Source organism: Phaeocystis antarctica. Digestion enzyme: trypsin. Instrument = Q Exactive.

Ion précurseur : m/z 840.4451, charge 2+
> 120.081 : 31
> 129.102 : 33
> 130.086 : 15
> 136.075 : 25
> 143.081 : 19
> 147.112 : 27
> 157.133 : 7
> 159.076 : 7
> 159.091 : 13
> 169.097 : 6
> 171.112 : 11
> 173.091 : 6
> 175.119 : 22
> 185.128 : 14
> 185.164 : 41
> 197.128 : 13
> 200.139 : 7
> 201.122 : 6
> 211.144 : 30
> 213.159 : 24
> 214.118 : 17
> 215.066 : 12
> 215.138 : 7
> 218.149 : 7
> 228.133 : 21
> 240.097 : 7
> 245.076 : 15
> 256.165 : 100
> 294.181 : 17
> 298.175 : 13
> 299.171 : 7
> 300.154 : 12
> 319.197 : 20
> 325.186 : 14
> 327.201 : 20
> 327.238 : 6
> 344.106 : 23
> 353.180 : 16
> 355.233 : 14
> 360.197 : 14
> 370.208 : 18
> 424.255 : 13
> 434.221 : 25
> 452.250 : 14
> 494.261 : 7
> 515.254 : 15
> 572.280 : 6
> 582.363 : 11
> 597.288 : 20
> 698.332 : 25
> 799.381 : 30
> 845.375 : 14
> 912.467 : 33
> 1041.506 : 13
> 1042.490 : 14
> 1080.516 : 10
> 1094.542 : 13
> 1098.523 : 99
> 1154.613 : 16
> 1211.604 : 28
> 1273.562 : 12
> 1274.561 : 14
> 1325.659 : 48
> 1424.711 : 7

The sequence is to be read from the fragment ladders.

The precursor's neutral mass is 1678.876 Da, given m/z 840.4451 and charge 2+.

y series (read from the C-terminus; start 19.018, water plus a proton):
y1 147.112: +128.094 = K
y2 218.149: +71.037 = A
y3 319.197: +101.048 = T
y4 434.221: +115.024 = D
y5 597.288: +163.067 = Y
y6 698.332: +101.044 = T
y7 799.381: +101.049 = T
y8 912.467: +113.086 = L/I
y9 1041.506: +129.039 = E
y10 1098.523: +57.017 = G
y11 1211.604: +113.081 = L/I
y12 1325.659: +114.055 = N
y13 1424.711: +99.052 = V
From the last y ion to the whole peptide (MH+): 255.17 = a gap that could be R + V

b ions in order from the N-terminus, measured from a proton (1.007):
b2 143.081: +142.074 = a gap consistent with A + A
b3 256.165: +113.084 = L/I
b4 355.233: +99.068 = V
b6 582.363: +227.130 = a gap that could be A + R, or L/I + N, or Q + V

From these steps alone: {142.074}LVNLGELTTYDTAK. Any L could be I.

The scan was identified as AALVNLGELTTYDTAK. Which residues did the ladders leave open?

Gap 142.074 -> AA (142.074)
Its calculated mass is 1678.878 Da, and the precursor gives 1678.876.

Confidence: 99%
Peak annotations: y1-H2O at 129.102, y1-NH3 at 130.086, Imm-Y at 136.075, b2 at 143.081, y1 at 147.112, int AL-CO at 157.133, int LG at 171.112, int TA at 173.091, int AL at 185.128, int LV-CO at 185.164, int LT-H2O at 197.128, y2-H2O at 200.139, y2-NH3 at 201.122, int LV at 213.159, int VN at 214.118, int LT at 215.138, y2 at 218.149, int NL at 228.133, b3 at 256.165, int LGE at 300.154, y3 at 319.197, int LVN at 327.201, a4 at 327.238, b4 at 355.233, y4 at 434.221, b5-NH3 at 452.250, b6 at 582.363, y5 at 597.288, y6 at 698.332, y7 at 799.381, y8 at 912.467, y9 at 1041.506, y10-H2O at 1080.516, y10 at 1098.523, y11 at 1211.604, y12 at 1325.659, y13 at 1424.711